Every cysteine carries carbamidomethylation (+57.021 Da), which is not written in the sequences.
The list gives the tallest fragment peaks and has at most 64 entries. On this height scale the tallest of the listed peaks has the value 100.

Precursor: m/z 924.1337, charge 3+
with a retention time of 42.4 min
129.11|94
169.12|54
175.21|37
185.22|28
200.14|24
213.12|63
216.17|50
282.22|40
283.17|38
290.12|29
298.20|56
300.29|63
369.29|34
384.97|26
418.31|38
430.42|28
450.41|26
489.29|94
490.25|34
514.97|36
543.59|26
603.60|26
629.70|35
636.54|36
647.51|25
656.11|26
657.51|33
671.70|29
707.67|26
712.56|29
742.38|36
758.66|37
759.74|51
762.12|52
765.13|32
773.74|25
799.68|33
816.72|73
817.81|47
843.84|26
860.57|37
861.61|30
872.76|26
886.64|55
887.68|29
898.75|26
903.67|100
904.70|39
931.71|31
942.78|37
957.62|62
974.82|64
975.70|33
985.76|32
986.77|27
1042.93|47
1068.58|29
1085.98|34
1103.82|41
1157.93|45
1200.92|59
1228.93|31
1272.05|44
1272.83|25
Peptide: SKPGQ(deam)FIRAVDPDSPAEASGLRAQ(deam)DR (75%)
Ions assigned: 175.21 -> y1 | 290.12 -> y2 | 816.72 -> y7 | 903.67 -> y8 | 974.82 -> y9 | 1103.82 -> y10 | 1272.05 -> y12 | 843.84 -> y16^2+ | 1085.98 -> b10 | 543.59 -> b10^2+ | 1200.92 -> b11 | 898.75 -> b8-NH3 | 759.74 -> y6 or b7 | 817.81 -> y7 iso1 | 904.70 -> y8 iso1 | 975.70 -> y9 iso1

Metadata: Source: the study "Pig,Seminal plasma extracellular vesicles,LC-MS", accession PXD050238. The sample was obtained from Sus scrofa domesticus. Extracellular vesicles isolated from seminal plasma by differential ultracentrifugation and 0.22 µm filtration; lysed in 8 M urea, reduced, alkylated, trypsin-digested by FASP; C18 nano-LC with 12-step separation on Orbitrap Fusion, data-dependent MS/MS. Recorded for this sample: strain: Yorkshire; material: seminal plasma extracellular vesicles; extract: ultracentrifugation-isolated vesicles, urea lysis, FASP trypsin digest. Digest: trypsin. Instrument: Orbitrap Fusion (fragmentation by HCD). Expect fragment mass errors of up to 0.5 m/z.